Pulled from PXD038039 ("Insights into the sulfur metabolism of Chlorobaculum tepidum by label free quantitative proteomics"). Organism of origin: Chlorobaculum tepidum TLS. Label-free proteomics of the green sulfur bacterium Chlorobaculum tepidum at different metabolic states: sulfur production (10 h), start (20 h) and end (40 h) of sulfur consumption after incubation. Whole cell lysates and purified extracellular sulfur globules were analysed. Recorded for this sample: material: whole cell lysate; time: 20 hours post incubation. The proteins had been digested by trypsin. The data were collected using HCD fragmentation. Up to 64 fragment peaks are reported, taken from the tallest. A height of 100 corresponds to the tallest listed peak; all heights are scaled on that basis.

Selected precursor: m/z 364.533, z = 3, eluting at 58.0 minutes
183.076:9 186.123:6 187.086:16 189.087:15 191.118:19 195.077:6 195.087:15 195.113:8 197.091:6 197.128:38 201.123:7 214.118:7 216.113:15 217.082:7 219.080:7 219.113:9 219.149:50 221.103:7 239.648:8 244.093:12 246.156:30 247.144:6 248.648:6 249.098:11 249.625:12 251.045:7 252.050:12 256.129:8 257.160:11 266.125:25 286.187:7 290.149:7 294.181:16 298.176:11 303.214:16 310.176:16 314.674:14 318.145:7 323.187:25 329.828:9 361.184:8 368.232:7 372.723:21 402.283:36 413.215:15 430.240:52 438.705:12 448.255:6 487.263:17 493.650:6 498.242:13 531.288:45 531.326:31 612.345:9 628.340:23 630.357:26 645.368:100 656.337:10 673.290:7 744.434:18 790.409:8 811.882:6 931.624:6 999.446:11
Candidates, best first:
1) EAFVNEVKR [confident, 99%]
Mods: none
Formula: C48H78N14O15
Theoretical neutral mass: 1090.5771 Da
From protein: Dephospho-CoA kinase (coaE, Q8KD46)
Protein's organism: Chlorobaculum tepidum
Marked peaks: y2 = 303.214; y3 = 402.283; y4 = 531.326; y5 = 645.368; y5(2+) = 323.187; y6 = 744.434; y6(2+) = 372.723; y2-NH3 = 286.187; y4-H2O(2+) = 257.160; y5-NH3 = 628.340; y5-NH3(2+) = 314.674; b2-H2O = 183.076; b6-NH3 = 673.290; int FVN = 361.184